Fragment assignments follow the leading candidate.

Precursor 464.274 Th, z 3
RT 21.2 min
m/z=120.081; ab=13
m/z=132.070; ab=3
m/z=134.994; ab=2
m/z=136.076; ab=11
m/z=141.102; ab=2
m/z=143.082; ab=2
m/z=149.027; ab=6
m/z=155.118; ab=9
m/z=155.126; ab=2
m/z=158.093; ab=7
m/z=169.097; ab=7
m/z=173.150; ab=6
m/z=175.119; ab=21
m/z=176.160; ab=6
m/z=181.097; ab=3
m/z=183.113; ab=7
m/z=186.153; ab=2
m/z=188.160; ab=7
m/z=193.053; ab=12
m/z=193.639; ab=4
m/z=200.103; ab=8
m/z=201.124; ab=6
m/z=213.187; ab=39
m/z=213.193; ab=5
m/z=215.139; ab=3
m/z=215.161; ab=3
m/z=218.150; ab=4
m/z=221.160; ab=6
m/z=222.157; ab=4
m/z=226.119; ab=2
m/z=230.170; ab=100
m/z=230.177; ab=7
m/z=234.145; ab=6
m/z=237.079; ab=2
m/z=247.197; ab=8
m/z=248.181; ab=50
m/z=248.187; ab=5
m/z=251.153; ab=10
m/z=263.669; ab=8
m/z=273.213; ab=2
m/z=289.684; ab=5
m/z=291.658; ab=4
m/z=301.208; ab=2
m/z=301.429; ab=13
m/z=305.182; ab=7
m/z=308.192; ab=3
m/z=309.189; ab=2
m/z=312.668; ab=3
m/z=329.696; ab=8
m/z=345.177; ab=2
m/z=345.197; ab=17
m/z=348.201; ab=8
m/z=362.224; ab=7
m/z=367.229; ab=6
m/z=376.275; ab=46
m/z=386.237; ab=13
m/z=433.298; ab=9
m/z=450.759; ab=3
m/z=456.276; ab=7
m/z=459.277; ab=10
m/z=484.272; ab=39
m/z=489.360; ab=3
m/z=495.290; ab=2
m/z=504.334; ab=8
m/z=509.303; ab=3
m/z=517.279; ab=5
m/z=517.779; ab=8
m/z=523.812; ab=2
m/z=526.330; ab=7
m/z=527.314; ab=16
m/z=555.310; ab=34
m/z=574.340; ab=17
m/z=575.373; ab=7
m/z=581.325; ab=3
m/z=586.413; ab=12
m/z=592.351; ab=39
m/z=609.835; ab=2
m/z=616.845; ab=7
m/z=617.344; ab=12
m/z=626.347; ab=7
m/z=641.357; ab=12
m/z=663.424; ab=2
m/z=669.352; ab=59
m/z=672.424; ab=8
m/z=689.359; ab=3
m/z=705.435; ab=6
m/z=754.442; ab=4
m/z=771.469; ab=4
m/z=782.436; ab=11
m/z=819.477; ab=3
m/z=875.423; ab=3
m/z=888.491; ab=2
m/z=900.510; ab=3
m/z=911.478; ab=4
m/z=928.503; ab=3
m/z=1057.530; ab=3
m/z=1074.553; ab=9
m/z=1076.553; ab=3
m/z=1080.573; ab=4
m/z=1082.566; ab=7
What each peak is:
376.275  y1 +K(tmt)
592.351  y3 +ES
705.435  y4 +L
819.477  y5 +N
523.812  y7++ +RA
345.197  b1 +(tmt)-D
251.153  b2++ +R
928.503  b6
574.340  y3-H2O
484.272  b2-NH3
555.310  b3-NH3
669.352  b4-NH3
782.436  b5-NH3
911.478  b6-NH3
900.510  a6
230.170  whole tag
Candidate: (tmt)-DRANLESK(tmt) 0.99
Modifications: a TMT 6/10/11-plex tag on the N-terminus and a TMT 6/10/11-plex tag on K8
Explained intensity: 40%
Bonds covered: 7 of 7
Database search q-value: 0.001
Species: Mus musculus
Measured neutral mass: 1389.800 Da
Residues the ladder does not order: none

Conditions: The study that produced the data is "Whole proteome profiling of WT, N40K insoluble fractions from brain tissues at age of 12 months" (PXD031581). Sample from Mus musculus. Experimental condition: run type: fraction series; material: hippocampus; time: 12 months of age; extract: RIPA-insoluble fraction (8 M urea, 2% SDS); tmt mix: wild type and N40K transgenic; fraction: 33. Protease: trypsin. The measurements used Q Exactive HF as the mass spectrometer and HCD for fragmentation.